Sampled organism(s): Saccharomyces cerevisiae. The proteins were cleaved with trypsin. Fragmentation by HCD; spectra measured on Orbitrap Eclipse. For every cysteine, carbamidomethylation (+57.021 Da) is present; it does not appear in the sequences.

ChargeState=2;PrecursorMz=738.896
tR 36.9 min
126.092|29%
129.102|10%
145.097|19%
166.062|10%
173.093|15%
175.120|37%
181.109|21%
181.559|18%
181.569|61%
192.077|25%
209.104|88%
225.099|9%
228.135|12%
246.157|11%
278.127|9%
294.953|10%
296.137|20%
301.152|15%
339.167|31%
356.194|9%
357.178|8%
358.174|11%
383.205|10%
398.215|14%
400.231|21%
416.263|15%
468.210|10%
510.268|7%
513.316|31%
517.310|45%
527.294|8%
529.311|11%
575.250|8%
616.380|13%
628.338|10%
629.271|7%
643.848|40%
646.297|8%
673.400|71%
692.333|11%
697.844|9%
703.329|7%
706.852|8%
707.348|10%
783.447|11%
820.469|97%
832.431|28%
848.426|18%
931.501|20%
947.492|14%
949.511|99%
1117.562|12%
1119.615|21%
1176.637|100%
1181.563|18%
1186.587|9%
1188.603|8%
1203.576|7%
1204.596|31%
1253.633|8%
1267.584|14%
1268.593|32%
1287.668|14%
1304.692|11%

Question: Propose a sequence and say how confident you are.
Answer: TAQGK[Acetyl]EFGVTK[Acetyl]AR [very likely]

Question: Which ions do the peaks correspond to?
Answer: K(ac)-NH3 immonium at 126.092; a2 at 145.097; b2 at 173.093; y1 at 175.120; int(GK[Acetyl]) at 228.135; y2 at 246.157; b3 at 301.152; int(GK[Acetyl]E-H2O) at 339.167; int(QGK[Acetyl]) at 356.194; int(GK[Acetyl]E) at 357.178; b4 at 358.174; y3 at 416.263; b5-H2O at 510.268; y4 at 517.310; y5 at 616.380; y11-H2O²⁺ at 643.848; y6 at 673.400; y7 at 820.469; y8-H2O at 931.501; y8 at 949.511; y9 at 1119.615; y10 at 1176.637; y11-NH3 at 1287.668; y11 at 1304.692

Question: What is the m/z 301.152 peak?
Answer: Ion: b3. m/z: 301.152. Corresponds to the first 3 residues (TAQ), charge 1+.

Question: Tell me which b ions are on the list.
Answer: b2, b3 and b4.

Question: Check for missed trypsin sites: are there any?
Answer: None were missed.